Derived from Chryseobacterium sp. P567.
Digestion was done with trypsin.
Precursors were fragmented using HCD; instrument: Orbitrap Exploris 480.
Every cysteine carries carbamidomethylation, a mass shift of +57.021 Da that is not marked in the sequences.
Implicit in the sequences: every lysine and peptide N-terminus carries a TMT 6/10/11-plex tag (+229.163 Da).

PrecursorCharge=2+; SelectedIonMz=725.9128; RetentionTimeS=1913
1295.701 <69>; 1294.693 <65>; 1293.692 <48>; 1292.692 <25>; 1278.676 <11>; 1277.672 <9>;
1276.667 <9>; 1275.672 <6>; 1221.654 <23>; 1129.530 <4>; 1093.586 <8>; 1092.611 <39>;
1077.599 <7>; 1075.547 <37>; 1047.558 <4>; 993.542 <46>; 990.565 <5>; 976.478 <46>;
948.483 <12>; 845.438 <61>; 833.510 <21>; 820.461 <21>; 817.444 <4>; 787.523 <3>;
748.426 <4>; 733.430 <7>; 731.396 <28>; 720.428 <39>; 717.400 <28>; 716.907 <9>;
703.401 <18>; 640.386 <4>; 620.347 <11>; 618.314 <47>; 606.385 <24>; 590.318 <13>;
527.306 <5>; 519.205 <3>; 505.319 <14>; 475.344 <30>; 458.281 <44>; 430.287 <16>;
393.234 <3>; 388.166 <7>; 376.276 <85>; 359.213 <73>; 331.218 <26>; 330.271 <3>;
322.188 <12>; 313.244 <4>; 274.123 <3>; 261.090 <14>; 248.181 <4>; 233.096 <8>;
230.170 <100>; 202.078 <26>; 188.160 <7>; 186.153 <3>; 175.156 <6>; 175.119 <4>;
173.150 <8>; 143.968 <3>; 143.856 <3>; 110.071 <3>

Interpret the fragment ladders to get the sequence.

Neutral precursor mass: 1449.811 Da, from m/z 725.9128 at charge 2+.

For the y series, read from the C-terminus and start from water plus a proton (19.018):
y1 376.276: +357.258 = K(+229.16)
y2 475.344: +99.068 = V
y3 606.385: +131.041 = M
y4 720.428: +114.043 = N
y5 833.510: +113.082 = L/I
y6 993.542: +160.032 = C(+57.02)
y7 1092.611: +99.069 = V
Interval from the last y ion to the full peptide (MH+): 358.21 = E with the terminal +229.16

We read the b series from the N-terminus, starting from a proton (1.007):
b1 359.213: +358.206 = E with the terminal +229.16
b2 458.281: +99.068 = V
b3 618.314: +160.033 = C(+57.02)
b4 731.396: +113.082 = L/I
b5 845.438: +114.042 = N
b6 976.478: +131.040 = M
b7 1075.547: +99.069 = V
From the end of the b ladder to the whole peptide (MH+, less water): 357.26 = K(+229.16)

EVCLNMVK is the matched peptide, and its calculated mass is 1449.809 Da. The steps do not tell L from I, so the letters chosen there are not shown by the ladders.

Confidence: high
Identified fragments:
- tag ion, 230.170
- internal-CL, 274.123
- a1+, 331.218
- b1+, 359.213
- y1+, 376.276
- internal-CLN, 388.166
- a2+, 430.287
- b2+, 458.281
- y2+, 475.344
- internal-CLNM, 519.205
- a3+, 590.318
- y3+, 606.385
- b3+, 618.314
- y4-NH3+, 703.401
- prec-H2O++, 716.907
- prec-NH3++, 717.400
- y4+, 720.428
- b4+, 731.396
- a5+, 817.444
- y5+, 833.510
- b5+, 845.438
- a6+, 948.483
- b6+, 976.478
- y6+, 993.542
- a7+, 1047.558
- b7+, 1075.547
- y7+, 1092.611